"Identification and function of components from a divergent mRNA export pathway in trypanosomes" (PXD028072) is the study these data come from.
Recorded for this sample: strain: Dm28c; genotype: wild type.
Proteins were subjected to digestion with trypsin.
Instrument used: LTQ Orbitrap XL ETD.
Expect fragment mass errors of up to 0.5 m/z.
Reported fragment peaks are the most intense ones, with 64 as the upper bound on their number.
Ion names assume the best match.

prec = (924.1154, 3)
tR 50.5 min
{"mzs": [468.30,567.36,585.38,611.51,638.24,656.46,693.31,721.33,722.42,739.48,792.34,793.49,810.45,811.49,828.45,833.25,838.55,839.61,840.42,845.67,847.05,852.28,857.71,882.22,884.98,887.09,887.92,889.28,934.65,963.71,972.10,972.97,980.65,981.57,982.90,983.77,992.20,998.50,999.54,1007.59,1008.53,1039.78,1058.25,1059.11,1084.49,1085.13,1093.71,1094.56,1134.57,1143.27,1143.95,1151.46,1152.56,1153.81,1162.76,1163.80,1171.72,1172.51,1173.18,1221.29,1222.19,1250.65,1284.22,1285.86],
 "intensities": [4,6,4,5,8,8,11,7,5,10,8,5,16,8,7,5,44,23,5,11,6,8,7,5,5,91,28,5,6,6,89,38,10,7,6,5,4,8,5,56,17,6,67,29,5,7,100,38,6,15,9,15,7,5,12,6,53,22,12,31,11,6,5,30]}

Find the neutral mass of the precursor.
2769.324 Da, from (m/z − 1.00728) × 3.

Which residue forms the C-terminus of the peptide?
Lysine, symbol K.

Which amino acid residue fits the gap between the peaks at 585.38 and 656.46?
gap=71.08; residue=alanine (A); residue mass=71.04

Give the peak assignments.
693.31: y(6), 934.65: y(9) +GAL, 1151.46: y(11) +GC[Carbamidomethyl], 1250.65: y(12) +V, 838.55: y(15)²⁺ +HC[Carbamidomethyl]Q, 887.09: y(16)²⁺ +P, 972.10: y(18)²⁺ +VA, 1007.59: y(19)²⁺ +A, 1058.25: y(20)²⁺ +T, 1093.71: y(21)²⁺ +A, 1143.27: y(22)²⁺ +V, 1171.72: y(23)²⁺ +G, 1221.29: y(24)²⁺ +V, 1285.86: y(25)²⁺ +E, 585.38: b(6), 656.46: b(7) +A, 828.45: b(9) +TA, 998.50: b(11) +VA, 982.90: b(20)²⁺, 1039.78: b(21)²⁺ +L, 1284.22: b(25)²⁺, 1162.76: y(23)-H2O²⁺, 739.48: b(8)-H2O, 980.65: b(11)-H2O, 810.45: b(16)²⁺ or b(9)-H2O, 981.57: b(11)-H2O+i, 999.54: b(11)+i, 1152.56: y(11)+i

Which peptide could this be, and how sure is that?
  TVEVGVATAVAPHC[Carbamidomethyl]QVGC[Carbamidomethyl]GALC[Carbamidomethyl]TLDGK, 0.99

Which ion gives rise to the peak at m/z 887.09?
The m/z 887.09 peak is y(16)²⁺, meaning the last 16 residues (PHCQVGCGALCTLDGK), charge 2+.

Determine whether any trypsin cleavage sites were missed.
No.

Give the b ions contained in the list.
b6, b7, b9, b11, b20, b21 and b25.

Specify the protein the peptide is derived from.
Uncharacterized protein (TCDM_06028, V5BCY2), residues 78 to 104.